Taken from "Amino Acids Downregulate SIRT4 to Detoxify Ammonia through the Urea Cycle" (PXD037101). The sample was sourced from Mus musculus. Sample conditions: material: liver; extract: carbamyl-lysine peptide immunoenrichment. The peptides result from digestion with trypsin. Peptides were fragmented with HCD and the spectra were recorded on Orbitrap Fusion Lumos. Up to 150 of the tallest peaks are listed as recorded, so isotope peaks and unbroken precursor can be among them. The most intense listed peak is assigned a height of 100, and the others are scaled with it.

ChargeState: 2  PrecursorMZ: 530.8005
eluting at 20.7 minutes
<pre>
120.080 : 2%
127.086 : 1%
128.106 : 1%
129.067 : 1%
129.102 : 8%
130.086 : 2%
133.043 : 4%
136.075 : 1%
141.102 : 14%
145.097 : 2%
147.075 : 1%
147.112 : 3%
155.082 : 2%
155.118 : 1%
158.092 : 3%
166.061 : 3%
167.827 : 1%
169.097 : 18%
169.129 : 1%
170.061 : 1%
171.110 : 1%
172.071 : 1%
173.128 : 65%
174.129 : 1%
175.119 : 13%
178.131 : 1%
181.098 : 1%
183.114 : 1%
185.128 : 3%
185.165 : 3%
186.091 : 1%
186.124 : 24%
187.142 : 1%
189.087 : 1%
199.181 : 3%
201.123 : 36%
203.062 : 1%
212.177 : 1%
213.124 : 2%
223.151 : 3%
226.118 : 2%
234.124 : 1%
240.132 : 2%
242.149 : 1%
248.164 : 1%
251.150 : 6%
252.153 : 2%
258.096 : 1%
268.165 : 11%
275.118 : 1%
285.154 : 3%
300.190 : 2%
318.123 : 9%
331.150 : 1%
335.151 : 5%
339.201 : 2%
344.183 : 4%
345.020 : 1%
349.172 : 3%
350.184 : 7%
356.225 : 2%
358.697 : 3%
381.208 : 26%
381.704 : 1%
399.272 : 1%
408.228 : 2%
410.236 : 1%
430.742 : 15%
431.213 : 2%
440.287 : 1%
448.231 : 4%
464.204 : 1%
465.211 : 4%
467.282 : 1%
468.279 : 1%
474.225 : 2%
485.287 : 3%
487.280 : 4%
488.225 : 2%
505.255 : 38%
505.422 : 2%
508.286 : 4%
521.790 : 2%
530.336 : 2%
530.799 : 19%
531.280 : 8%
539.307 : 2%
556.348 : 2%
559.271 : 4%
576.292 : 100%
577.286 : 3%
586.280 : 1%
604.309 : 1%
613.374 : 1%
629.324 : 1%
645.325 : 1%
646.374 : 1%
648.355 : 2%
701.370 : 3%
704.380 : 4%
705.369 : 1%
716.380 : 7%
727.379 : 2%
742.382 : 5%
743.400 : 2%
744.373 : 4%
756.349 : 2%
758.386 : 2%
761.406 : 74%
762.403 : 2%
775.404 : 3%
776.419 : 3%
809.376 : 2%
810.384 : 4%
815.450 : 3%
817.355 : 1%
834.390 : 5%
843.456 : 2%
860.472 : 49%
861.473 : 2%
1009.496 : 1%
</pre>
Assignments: 175.119 y1; 335.151 y2; 448.231 y3; 505.255 y4; 576.292 y5; 761.406 y6; 381.208 y6²⁺; 860.472 y7; 430.742 y7²⁺; 487.280 y8²⁺; 201.123 b2; 300.190 b3; 556.348 b5; 613.374 b6; 158.092 y1-NH3; 318.123 y2-NH3; 431.213 y3-NH3; 488.225 y4-NH3; 559.271 y5-NH3; 744.373 y6-NH3; 843.456 y7-NH3; 183.114 b2-H2O; 468.279 b4-NH3; 173.128 a2; 521.790 precursor-H2O²⁺; 530.799 precursor²⁺; 129.067 int AG; 242.149 int AGL; 133.043 immonium C(cam); 174.129 a2 isotope; 762.403 y6 isotope; 861.473 y7 isotope
Ranking: {"SLVK[Carbamidomethyl]AGLC[Carbamidomethyl]R": "90%"}
Molecular formula: C44H81N15O13S | Error: +0.5 ppm | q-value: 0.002 | Measured neutral mass: 1059.586 Da | Order not shown by the fragments: none